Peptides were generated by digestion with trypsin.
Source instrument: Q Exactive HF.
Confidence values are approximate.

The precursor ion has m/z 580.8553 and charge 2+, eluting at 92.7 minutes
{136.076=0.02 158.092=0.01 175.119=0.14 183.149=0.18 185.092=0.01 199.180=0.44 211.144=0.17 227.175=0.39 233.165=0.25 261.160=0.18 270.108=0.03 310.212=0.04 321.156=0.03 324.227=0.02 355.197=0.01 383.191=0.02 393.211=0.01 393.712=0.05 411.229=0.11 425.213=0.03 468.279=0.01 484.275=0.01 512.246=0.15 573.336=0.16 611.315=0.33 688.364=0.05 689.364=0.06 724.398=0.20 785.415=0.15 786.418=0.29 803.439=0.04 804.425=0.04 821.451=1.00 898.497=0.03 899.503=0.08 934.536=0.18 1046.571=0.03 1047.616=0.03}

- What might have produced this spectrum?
  - LLLPLVSSYR - 0.99

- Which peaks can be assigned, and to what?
  y7 821.451
a2 199.180
b2 227.175
y5 611.315
y6 724.398
internal LP-CO 183.149
y8 934.536
internal LP 211.144
y4 512.246
y1 175.119
y7^2 411.229
y7-H2O 803.439
y7-NH3 804.425
internal PLV 310.212
y9 1047.616
y3 425.213
y2-NH3 321.156
Imm-Y 136.076
internal LLP 324.227
internal PLVSS 484.275
y1-NH3 158.092
Looks chimeric with: IFLPDGLLDR, charge 2, m/z 579.83; its peaks: b2 261.160, y5 573.336, y6 688.364, y7 785.415, y8 898.497